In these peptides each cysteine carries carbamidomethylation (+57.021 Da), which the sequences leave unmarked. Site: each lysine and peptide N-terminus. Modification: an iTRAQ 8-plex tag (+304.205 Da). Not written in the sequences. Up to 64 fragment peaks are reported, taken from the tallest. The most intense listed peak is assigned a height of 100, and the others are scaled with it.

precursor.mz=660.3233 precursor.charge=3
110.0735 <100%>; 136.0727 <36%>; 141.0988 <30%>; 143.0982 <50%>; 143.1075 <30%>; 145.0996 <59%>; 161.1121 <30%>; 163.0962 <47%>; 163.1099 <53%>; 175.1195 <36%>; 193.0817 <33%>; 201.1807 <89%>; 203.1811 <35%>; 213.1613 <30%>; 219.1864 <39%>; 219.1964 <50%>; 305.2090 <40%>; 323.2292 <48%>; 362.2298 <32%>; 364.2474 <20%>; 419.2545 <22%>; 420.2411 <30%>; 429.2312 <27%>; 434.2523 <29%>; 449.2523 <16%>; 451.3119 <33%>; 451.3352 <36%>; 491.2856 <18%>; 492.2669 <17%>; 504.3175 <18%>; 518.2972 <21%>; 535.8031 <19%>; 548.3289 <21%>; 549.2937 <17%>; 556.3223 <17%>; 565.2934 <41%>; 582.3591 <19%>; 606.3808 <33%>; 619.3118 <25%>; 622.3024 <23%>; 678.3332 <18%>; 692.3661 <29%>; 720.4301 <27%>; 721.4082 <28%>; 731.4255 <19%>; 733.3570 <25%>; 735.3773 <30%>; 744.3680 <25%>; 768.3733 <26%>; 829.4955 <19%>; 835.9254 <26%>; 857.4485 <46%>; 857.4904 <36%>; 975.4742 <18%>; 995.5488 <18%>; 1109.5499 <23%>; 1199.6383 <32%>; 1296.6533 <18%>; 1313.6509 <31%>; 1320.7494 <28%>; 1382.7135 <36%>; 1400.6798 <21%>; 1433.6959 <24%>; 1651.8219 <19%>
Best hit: TLSNHVNENSSLSVSS
Chance of being right: 0.99
Not ruled out: none
Mods: only the fixed ones
Monoisotopic mass: 1977.9910 Da
Intensity explained: 33%
Bond coverage: 9 of 15
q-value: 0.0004
Source protein: Xaa-Pro dipeptidase (Ahy_B03g064700, A0A445A065)
Protein's organism: Arachis hypogaea
Precursor neutral mass: 1977.948 Da
Identified fragments:
110.0735 → imm H
193.0817 → y2
305.2090 → whole tag
420.2411 → b5-H2O(2+)
429.2312 → b5(2+)
492.2669 → y5
535.8031 → b7(2+)
606.3808 → b3
678.3332 → y13-H2O(2+)
692.3661 → b10-NH3(2+)
720.4301 → b4
735.3773 → b11-H2O(2+)
744.3680 → b11(2+)
829.4955 → a5
835.9254 → b13-NH3(2+)
857.4904 → b5
1199.6383 → b8
1296.6533 → b9-NH3
1313.6509 → b9
1382.7135 → b10-H2O
1400.6798 → b10

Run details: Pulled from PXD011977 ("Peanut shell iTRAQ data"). Taxon: Arachis hypogaea. Conditions of this sample: run type: fraction series; material: shell; extract: high-pH reversed-phase peptide fraction; itraq channels: mixed treatment conditions. Protein digestion was performed with trypsin. The instrument was TripleTOF 5600.